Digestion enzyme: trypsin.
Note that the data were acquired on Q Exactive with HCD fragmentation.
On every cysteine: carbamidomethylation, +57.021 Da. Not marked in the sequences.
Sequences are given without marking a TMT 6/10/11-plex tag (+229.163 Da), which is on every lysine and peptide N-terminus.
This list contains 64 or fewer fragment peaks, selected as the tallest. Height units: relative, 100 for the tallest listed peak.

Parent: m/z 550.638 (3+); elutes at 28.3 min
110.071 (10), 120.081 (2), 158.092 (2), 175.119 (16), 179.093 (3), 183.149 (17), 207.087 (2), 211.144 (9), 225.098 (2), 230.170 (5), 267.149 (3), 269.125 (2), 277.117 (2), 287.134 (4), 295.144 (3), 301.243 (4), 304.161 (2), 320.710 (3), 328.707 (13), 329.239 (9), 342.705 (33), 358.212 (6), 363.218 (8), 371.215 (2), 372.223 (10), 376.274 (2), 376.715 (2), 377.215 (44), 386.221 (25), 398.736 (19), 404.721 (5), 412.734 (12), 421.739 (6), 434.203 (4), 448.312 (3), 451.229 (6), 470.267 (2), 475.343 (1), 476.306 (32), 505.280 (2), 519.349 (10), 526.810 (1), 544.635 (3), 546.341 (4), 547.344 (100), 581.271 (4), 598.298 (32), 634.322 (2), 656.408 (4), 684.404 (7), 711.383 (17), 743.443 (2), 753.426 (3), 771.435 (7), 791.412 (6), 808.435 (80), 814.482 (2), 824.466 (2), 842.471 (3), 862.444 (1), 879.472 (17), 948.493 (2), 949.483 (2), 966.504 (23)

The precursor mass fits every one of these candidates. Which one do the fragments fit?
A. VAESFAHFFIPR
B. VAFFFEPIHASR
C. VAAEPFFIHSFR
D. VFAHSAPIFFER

The peptide is VFAHSAPIFFER (D).

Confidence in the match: 99%
Annotated peaks: 547.344 is b3; 808.435 is y6; 377.215 is b5-H2O++; 342.705 is b4++; 598.298 is y4; 476.306 is b2; 386.221 is b5++; 966.504 is y8; 711.383 is y5; 879.472 is y7; 183.149 is int PI-CO; 175.119 is y1; 412.734 is b6-H2O++; 519.349 is a3; 110.071 is immonium H; 329.239 is b1; 211.144 is int PI; 771.435 is b5; 684.404 is b4; 791.412 is y6-NH3; 358.212 is int PIF; 451.229 is y3; 421.739 is b6++; 230.170 is intact tag; 404.721 is y6++; 301.243 is a1; 581.271 is y4-NH3; 434.203 is y3-NH3; 656.408 is a4; 287.134 is y2-NH3; 544.635 is precursor-H2O+++; 842.471 is b6; 267.149 is int FF-CO; 753.426 is b5-H2O; 448.312 is a2; 295.144 is int FF; 120.081 is immonium F; 277.117 is int FE; 207.087 is int HS-H2O; 824.466 is b6-H2O; 743.443 is a5; 225.098 is int HS; 304.161 is y2; 470.267 is b7++; 948.493 is y8-H2O; 158.092 is y1-NH3; 505.280 is int PIFF; 634.322 is int PIFFE; 814.482 is a6; 949.483 is y8-NH3; 862.444 is y7-NH3; 526.810 is b8++